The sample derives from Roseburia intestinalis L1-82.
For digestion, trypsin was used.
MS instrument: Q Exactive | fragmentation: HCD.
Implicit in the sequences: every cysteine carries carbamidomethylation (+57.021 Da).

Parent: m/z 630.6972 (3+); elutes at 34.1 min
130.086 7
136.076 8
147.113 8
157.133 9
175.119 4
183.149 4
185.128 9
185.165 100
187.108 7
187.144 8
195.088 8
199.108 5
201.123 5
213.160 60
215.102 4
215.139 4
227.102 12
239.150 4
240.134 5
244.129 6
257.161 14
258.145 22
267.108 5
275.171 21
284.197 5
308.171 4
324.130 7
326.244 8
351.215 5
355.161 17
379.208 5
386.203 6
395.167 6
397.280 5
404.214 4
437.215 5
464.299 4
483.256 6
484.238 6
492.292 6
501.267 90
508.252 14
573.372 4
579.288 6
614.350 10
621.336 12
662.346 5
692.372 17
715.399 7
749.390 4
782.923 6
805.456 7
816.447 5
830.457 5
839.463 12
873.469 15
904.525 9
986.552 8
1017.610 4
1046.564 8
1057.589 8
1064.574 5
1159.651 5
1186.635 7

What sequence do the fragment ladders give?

Precursor m/z = 630.6972, charge = 3+, neutral mass = 1889.070 Da.

The y ladder begins at 19.018 (water plus a proton) and is read from the C-terminus:
y1 147.113: +128.095 = K
y2 275.171: +128.058 = Q
y3 404.214: +129.043 = E
y4 501.267: +97.053 = P
y5 614.350: +113.083 = L/I
y6 715.399: +101.049 = T
y7 816.447: +101.048 = T
y8 873.469: +57.022 = G
y9 986.552: +113.083 = L/I
y10 1057.589: +71.037 = A
y11 1186.635: +129.046 = E
Last y -> MH+ (whole peptide): 703.44 = a gap, not read here

With a proton (1.007) as the starting point, the b ladder from the N-terminus reads:
b2 213.160: +212.153 = possibly L/I + V
b3 326.244: +113.084 = L/I
b4 397.280: +71.036 = A
b(n) 904.525: +507.245 = a gap, not read here
b(n) 1017.610: +113.085 = L/I

Across the two ladders, b 397.280 to the complement of y 1186.635: 307.17 = a gap, not read here

Reading, N- to C-terminus: [212.153 Da]LA[307.17 Da]EALGTTLPEQK (unresolved stretches are given as masses). L = Leu or Ile.

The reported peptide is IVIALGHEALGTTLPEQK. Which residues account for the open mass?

Gap 212.153 -> IV (212.152)
Gap 307.17 -> LGH (307.164)
The whole peptide comes to 1889.062 Da, against 1889.070 measured.

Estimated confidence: 99%
Ion assignments: 130.09 -> y1-NH3 | 147.11 -> y1 | 157.13 -> IA-CO internal | 185.13 -> IA internal | 185.17 -> a2 | 187.14 -> TL-CO internal | 195.09 -> GH internal | 199.11 -> PE-CO internal | 213.16 -> b2 | 215.14 -> TL internal | 227.10 -> PE internal | 257.16 -> y2-H2O | 258.15 -> y2-NH3 | 267.11 -> HE internal | 275.17 -> y2 | 284.20 -> VIA internal | 308.17 -> LGH internal | 324.13 -> GHE internal | 326.24 -> b3 | 355.16 -> PEQ internal | 379.21 -> ALGH internal | 386.20 -> y3-H2O | 395.17 -> GHEA internal | 397.28 -> b4 | 404.21 -> y3 | 437.22 -> LGHE internal | 483.26 -> y4-H2O | 484.24 -> y4-NH3 | 501.27 -> y4 | 614.35 -> y5 | 662.35 -> y12++ | 715.40 -> y6 | 782.92 -> y15++ | 816.45 -> y7 | 830.46 -> y16-H2O++ | 839.46 -> y16++ | 873.47 -> y8 | 904.53 -> b9 | 986.55 -> y9 | 1017.61 -> b10 | 1057.59 -> y10 | 1186.64 -> y11